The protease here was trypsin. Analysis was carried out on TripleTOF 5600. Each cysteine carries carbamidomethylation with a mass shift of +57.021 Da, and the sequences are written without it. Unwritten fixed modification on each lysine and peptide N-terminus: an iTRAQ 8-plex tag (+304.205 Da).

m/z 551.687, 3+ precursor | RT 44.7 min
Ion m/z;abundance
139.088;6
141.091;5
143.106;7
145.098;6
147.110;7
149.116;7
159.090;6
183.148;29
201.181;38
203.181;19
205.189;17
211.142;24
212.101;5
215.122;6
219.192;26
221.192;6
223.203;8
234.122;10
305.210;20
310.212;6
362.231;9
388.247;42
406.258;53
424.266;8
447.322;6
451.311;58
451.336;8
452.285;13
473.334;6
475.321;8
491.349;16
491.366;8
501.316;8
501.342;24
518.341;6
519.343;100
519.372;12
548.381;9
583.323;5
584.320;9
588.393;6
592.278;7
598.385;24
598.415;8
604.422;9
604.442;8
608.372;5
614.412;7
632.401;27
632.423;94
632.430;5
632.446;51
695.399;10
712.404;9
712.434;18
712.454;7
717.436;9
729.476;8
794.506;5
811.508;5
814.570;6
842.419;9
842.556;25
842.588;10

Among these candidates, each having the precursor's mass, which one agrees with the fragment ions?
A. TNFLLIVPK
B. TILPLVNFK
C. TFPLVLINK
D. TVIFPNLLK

Answer: B
Count the b and y ions that match: 3 for A, 9 for B, 2 for C and 2 for D.

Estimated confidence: 99%
Annotation: 305.210 intact tag, 310.212 int PLV, 406.258 b1, 451.311 y1, 491.349 a2, 501.342 b2-H2O, 519.343 b2, 598.385 y2, 604.442 a3, 614.412 b3-H2O, 632.430 b3, 695.399 y3-NH3, 712.434 y3, 729.476 b4, 811.508 y4, 814.570 a5, 842.556 b5